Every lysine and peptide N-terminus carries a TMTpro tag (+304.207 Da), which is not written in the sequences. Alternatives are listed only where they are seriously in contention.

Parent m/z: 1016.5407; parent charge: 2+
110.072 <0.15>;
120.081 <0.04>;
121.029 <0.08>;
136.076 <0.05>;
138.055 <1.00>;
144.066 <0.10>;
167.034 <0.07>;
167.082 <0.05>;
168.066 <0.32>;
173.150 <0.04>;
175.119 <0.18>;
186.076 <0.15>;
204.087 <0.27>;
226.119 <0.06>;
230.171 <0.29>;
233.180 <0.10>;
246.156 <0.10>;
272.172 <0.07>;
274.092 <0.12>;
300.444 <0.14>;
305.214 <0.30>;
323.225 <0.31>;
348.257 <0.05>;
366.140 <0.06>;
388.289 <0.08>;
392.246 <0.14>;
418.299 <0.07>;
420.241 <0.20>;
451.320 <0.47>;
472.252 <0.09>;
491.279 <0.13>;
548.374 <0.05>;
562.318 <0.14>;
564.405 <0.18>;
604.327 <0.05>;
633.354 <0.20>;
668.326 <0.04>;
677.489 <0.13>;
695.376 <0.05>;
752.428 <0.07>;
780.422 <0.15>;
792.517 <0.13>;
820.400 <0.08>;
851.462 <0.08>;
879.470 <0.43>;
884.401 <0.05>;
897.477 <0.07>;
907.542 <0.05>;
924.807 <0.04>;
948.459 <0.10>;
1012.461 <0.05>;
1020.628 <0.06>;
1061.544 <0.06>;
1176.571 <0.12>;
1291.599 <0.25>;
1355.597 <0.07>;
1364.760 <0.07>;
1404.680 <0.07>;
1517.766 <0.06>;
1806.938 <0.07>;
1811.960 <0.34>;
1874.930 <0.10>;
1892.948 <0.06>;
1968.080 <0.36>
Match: DM[+15.9949]TSEQLDDILK, probability 99%
Modifications: oxidation on M2 | Chemical formula: C74[13C]14H148N16[15N]4O31S | Calculated monoisotopic mass: 2031.0691 Da | Error: -1.1 ppm | Intensity explained: 30% | Bond coverage: 9 of 11 | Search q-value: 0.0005 | Protein: Sodium/potassium-transporting ATPase subunit alpha-1 (ATP1A1, P05023) | Location: 672-683 | Species: Homo sapiens | Residues whose order the peaks leave open: M2-T3, S4-E5
Assignments: [(305.214, "tag ion"), (392.246, "a1+"), (420.241, "b1+"), (451.320, "y1+"), (564.405, "y2+"), (604.327, "b3-CH4SO+"), (668.326, "b3+"), (677.489, "y3+"), (792.517, "y4+"), (820.400, "b5-CH4SO+"), (884.401, "b5+"), (907.542, "y5+"), (948.459, "b6-CH4SO+"), (1012.461, "b6+"), (1020.628, "y6+"), (1061.544, "b7-CH4SO+"), (1176.571, "b8-CH4SO+"), (1291.599, "b9-CH4SO+"), (1355.597, "b9+"), (1364.760, "y9+"), (1404.680, "b10-CH4SO+"), (1517.766, "b11-CH4SO+")]

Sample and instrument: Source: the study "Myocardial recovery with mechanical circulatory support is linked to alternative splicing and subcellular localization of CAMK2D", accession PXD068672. The sample was taken from Homo sapiens. Sample conditions: material: left ventricular myocardium. Enzyme: trypsin. MS instrument: Q Exactive HF-X. Charge deconvolution was applied to those fragments whose charge was readable.